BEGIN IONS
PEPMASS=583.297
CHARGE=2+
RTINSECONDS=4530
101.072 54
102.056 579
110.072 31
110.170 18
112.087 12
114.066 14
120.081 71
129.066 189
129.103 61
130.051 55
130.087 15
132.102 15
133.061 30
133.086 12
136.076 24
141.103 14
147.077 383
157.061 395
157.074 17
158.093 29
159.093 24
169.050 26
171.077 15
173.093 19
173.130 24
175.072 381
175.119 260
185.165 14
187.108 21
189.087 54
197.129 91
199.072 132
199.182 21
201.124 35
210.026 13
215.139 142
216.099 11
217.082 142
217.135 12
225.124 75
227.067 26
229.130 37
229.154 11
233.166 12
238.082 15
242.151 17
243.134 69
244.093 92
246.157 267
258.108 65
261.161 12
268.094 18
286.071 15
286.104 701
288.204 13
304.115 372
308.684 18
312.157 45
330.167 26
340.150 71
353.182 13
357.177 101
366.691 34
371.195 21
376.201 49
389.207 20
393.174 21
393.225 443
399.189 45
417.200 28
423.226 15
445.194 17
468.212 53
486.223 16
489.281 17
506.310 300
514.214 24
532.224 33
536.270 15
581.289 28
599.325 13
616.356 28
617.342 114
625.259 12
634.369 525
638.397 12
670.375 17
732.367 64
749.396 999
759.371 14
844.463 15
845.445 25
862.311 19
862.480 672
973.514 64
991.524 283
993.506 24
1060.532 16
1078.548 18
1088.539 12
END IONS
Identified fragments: {"imm Q": 101.072, "imm E": 102.056, "imm R-NH3": 112.087, "imm F": 120.081, "a_2": 147.077, "b_2-H2O": 157.061, "y_1-NH3": 158.093, "b_2": 175.072, "y_1": 175.119, "internal SE-CO": 189.087, "internal SE-H2O": 199.072, "internal EL-CO": 215.139, "internal DQ-CO": 216.099, "internal SE": 217.082, "internal EL-H2O": 225.124, "y_2-NH3": 229.130, "internal LF-CO": 233.166, "internal QL": 242.151, "internal EL": 243.134, "internal DQ": 244.093, "y_2": 246.157, "internal LF": 261.161, "b_3-H2O": 286.104, "b_3": 304.115, "internal SEL-H2O": 312.157, "internal SEL": 330.167, "internal LDQ": 357.177, "y_6-NH3++": 366.691, "y_3-NH3": 376.201, "a_4": 389.207, "y_3": 393.225, "b_4-H2O": 399.189, "b_4": 417.200, "y_7-NH3++": 423.226, "internal SELD": 445.194, "internal ELDQ": 486.223, "y_4-NH3": 489.281, "y_4": 506.310, "b_5-H2O": 514.214, "b_5": 532.224, "y_5-NH3": 617.342, "y_5": 634.369, "y_6-NH3": 732.367, "y_6": 749.396, "y_7-H2O": 844.463, "y_7-NH3": 845.445, "y_7": 862.480, "y_8-H2O": 973.514, "y_8": 991.524, "y_9": 1078.548}
Match: SSELDQLFAR - near certain, 99%
PTMs: none
Elemental formula: C50H80N14O18
Theoretical neutral mass: 1164.5775 Da
Share of listed intensity explained: 86%
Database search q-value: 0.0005
From protein: Kinesin motor domain-containing protein (AXG93_4413s1040, A0A176W369)
Species: Marchantia polymorpha
Precursor neutral mass: 1164.579 Da
Cleavage: one end was not made by the enzyme
Order not shown by the fragments: none

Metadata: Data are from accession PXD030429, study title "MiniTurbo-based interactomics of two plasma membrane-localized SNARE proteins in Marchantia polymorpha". Sample species: Marchantia polymorpha. Protease for the digest: trypsin. Mass spectrometer: Q Exactive. Fragmentation method: HCD.